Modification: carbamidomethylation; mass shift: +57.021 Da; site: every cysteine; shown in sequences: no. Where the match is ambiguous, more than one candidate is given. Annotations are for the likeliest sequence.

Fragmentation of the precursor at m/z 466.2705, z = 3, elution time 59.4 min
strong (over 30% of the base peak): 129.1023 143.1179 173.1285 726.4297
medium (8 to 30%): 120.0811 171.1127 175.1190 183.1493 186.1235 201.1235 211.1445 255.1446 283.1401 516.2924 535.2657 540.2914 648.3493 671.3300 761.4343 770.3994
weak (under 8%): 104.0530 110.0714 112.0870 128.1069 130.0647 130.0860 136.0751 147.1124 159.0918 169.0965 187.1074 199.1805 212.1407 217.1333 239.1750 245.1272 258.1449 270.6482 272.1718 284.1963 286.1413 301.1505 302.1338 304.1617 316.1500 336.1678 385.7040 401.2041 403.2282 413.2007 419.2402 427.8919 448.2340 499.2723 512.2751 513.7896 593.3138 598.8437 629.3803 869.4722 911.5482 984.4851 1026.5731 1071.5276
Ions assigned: y(1) +R 175.1190, y(2) +P 272.1718, y(3) +F 419.2402, y(4) +P 516.2924, y(5) +L 629.3803, y(6) +P 726.4297, y(8) +GK 911.5482, y(9) +D 1026.5731, y(9)++ 513.7896, y(11)++ +GI 598.8437, b(2) +SL 201.1235, b(3) +G 258.1449, y(2)-NH3 255.1446, a(2) 173.1285, LG-CO internal 143.1179, LG internal 171.1127, GK internal 186.1235, PF-CO internal 217.1333, PF internal 245.1272, LGI internal 284.1963, GID internal 286.1413, DGK internal 301.1505, Imm-R-NH3 112.0870, Imm-F 120.0811
Top hit: SLGIDGKPLPFPR (very high)
Formula: C65H105N17O17; Share of listed intensity explained: 59%; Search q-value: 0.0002; Species: Dreissena polymorpha; Neutral mass: 1395.790 Da; Residues whose order the peaks leave open: S1-L2, G6-K7
Probably co-isolated: IPLSDVVMHVER, 3+, precursor 465.59. Ions: b(2) 211.1445, y(2) 304.1617, y(3) 403.2282, y(4) 540.2914, y(5) 671.3300, y(6) 770.3994, y(7) 869.4722, y(9) 1071.5276

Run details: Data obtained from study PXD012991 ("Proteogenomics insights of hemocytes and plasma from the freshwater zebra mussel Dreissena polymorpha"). Sample from Dreissena polymorpha. Protease used: trypsin. Instrument used: Q Exactive.